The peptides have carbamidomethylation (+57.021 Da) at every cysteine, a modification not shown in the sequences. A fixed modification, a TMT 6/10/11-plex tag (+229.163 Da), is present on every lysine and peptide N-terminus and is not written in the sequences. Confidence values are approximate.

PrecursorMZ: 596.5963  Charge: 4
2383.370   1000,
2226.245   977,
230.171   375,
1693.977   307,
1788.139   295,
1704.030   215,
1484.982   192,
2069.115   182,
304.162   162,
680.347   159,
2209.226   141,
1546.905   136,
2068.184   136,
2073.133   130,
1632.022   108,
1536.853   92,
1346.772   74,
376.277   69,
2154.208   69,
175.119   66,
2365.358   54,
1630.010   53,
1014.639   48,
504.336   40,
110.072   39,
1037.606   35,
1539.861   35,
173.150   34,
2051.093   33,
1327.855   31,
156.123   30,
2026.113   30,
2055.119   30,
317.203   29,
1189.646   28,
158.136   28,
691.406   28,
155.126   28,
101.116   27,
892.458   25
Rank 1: STFDKPKSDGEQK, high, 99%
Modified residues: only the fixed ones; Cleavages seen: 7 of 12; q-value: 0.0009; Source protein: Neurabin-1 (PPP1R9A, Q9ULJ8); Location: 32-44; Protein's organism: Homo sapiens
Peak labels: precursor = 2383.370, cleaved tag = 230.171, b9 = 1693.977, y9 = 1704.030, b4 = 680.347, y8 = 1346.772, y1 = 376.277, y2 = 504.336, b5 = 1037.606, b1 = 317.203, y6 = 892.458

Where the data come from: Species sampled: Homo sapiens. Sample conditions: strain: iPSC line with NKX2-1 GFP and SFTPC tdTomato reporters; material: iPSC-derived alveolar epithelial type 2 cells; genotype: doxycycline-inducible KRAS G12D in AAVS1; extract: whole proteome; tmt mix: doxycycline vs vehicle. enzyme=trypsin. The peptides were measured on Q Exactive HF-X. The software merged each recognised isotope cluster into one peak at charge 1.